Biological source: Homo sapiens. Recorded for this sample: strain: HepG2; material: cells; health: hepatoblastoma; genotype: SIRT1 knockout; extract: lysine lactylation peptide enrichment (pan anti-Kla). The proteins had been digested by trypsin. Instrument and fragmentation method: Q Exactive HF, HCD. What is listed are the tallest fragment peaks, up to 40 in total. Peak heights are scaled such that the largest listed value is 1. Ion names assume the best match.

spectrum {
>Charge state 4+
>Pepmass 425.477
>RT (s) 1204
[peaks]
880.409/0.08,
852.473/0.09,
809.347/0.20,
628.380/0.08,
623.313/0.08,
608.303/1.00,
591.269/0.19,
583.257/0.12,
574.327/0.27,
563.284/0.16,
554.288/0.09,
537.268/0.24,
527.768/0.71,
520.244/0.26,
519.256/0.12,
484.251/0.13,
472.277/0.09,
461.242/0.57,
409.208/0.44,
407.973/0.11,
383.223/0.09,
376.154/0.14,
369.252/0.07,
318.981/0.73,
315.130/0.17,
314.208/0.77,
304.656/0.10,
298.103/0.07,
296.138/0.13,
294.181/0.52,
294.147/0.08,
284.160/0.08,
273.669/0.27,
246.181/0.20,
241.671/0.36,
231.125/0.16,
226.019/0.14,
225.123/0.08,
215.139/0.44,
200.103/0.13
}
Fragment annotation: y(2) at 246.181 | y(4) at 472.277 | y(5) at 628.380 | y(6)++ at 383.223 | y(7) at 852.473 | y(8)++ at 484.251 | y(9)++ at 527.768 | y(10)++ at 563.284 | b(2) at 314.208 | b(3) at 461.242 | b(3)++ at 231.125 | b(4) at 574.327 | y(9)-NH3++ at 519.256 | y(10)-H2O++ at 554.288
Putative peptide: IK(+72.02)M(+15.99)IASDSHRPEVK
Chance of being right: 75%
Next best: none
Measured neutral mass: 1697.879 Da